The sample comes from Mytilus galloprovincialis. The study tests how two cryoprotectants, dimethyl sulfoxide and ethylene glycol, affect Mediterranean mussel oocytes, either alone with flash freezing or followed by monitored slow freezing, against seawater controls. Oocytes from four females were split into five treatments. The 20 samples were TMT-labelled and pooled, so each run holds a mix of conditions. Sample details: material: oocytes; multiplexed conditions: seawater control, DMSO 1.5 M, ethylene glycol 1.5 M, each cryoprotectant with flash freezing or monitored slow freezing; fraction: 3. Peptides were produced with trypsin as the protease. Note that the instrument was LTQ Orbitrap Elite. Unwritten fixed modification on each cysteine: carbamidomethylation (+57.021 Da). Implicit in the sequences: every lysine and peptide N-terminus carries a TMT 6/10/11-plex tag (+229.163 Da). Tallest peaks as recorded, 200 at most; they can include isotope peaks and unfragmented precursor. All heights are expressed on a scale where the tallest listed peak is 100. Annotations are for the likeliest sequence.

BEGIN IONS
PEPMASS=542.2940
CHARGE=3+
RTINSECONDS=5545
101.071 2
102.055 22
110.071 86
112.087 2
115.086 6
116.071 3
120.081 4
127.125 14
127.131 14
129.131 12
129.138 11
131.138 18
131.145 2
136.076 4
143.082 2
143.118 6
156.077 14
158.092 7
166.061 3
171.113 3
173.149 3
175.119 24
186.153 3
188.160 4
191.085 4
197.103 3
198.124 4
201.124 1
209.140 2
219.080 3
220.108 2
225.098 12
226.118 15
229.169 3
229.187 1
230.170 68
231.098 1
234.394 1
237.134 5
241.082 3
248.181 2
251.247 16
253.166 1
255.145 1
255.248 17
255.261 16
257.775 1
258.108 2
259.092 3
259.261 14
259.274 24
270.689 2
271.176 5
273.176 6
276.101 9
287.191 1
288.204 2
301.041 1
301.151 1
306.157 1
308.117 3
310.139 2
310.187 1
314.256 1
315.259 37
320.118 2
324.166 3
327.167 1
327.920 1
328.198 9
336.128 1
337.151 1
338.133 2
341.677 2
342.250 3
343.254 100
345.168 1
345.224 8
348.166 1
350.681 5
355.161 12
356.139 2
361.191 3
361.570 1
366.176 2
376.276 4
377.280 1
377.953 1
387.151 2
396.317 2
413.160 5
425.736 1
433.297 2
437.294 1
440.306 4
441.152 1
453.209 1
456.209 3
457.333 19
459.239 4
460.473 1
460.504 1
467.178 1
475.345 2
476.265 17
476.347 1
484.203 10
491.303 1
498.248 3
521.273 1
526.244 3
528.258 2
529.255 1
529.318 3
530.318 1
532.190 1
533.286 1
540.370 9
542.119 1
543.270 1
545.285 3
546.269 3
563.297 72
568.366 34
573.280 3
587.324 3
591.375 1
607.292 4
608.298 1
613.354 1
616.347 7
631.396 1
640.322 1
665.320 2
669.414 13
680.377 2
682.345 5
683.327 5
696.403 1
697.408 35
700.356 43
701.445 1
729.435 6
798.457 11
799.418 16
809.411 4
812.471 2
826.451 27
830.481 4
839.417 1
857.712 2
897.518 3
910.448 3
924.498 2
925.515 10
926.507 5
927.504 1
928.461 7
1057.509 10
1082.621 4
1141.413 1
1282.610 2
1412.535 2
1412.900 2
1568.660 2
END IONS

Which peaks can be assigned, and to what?
101.071 -> Q immonium, 102.055 -> E immonium, 110.071 -> H immonium, 112.087 -> R-NH3 immonium, 127.125 -> reporter, 127.131 -> reporter, 129.131 -> reporter, 129.138 -> reporter, 131.138 -> reporter, 131.145 -> reporter, 143.118 -> int(GI-CO), 158.092 -> y1-NH3, 171.113 -> int(GI), 175.119 -> y1, 191.085 -> int(SM-CO), 197.103 -> int(HS-CO), 198.124 -> int(PQ-CO), 209.140 -> int(VH-CO), 219.080 -> int(SM), 225.098 -> int(HS), 226.118 -> int(PQ), 230.170 -> tag ion, 231.098 -> int(EE-CO), 237.134 -> int(VH), 241.082 -> int(EE-H2O), 258.108 -> int(QE), 259.092 -> int(EE), 271.176 -> y2-NH3, 276.101 -> int(SMG), 288.204 -> y2, 306.157 -> int(VHS-H2O), 315.259 -> a1, 324.166 -> int(VHS), 328.198 -> y3-NH3, 337.151 -> int(PQE-H2O), 341.677 -> y6-H2O^2+, 343.254 -> b1, 345.224 -> y3, 348.166 -> int(EVH-H2O), 350.681 -> y6^2+, 355.161 -> int(PQE), 356.139 -> int(HSM), 366.176 -> int(EVH), 387.151 -> int(QEE), 413.160 -> int(HSMG), 440.306 -> b2, 453.209 -> int(EVHS), 459.239 -> y4-NH3, 476.265 -> y4, 484.203 -> int(PQEE), 540.370 -> a3, 545.285 -> y5-H2O, 546.269 -> y5-NH3, 563.297 -> y5, 568.366 -> b3, 669.414 -> a4, 680.377 -> b4-NH3, 682.345 -> y6-H2O, 683.327 -> y6-NH3, 697.408 -> b4, 700.356 -> y6, 798.457 -> a5, 799.418 -> y7, 826.451 -> b5, 897.518 -> a6, 910.448 -> y8-H2O, 925.515 -> b6, 928.461 -> y8, 1057.509 -> y9, 1282.610 -> y11

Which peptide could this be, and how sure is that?
IPQEEVHSMGIR
Match confidence: 99%

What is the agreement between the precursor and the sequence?
Theory gives m/z 542.2941; the error is then -0.2 ppm.

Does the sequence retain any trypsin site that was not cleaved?
No.

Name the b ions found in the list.
b1, b2, b3, b4, b5 and b6.

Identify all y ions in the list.
y1, y2, y3, y4, y5, y6, y7, y8, y9 and y11.